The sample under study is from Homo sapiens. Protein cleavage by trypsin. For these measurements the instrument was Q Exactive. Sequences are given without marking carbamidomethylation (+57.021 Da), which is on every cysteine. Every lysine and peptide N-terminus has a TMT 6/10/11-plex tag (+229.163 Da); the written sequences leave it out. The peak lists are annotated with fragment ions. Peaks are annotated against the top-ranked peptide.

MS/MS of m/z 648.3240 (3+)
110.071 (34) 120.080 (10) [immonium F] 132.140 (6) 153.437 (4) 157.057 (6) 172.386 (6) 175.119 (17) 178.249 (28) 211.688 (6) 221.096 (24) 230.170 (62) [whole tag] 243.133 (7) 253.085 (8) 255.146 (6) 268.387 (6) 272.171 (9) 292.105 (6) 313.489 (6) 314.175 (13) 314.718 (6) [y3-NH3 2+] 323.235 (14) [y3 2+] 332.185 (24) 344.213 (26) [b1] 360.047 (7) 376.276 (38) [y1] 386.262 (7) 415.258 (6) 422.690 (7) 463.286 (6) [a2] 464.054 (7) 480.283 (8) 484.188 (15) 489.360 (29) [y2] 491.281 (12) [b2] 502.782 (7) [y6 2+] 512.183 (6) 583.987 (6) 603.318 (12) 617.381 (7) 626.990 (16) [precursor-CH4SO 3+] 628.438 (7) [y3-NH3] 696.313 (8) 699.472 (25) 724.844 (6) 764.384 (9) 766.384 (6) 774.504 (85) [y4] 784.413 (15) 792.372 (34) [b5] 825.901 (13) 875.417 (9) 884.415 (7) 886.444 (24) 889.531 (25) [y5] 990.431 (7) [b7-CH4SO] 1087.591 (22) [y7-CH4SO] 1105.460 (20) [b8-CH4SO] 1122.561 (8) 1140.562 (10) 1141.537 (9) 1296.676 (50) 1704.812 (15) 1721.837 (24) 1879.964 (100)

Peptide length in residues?
The peptide has 12 residues.

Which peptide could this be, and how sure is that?
NFGEDM[+15.9949]DDERLK
Certainty: almost certain, 99%
Close rivals: none in contention

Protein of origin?
Polyadenylate-binding protein 1 (PABPC1, P11940), residues 197 to 208 (shared; other genes: 1).

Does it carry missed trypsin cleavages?
1 (after R10).

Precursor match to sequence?
From the calculated m/z, 648.3242, an error of -0.3 ppm follows.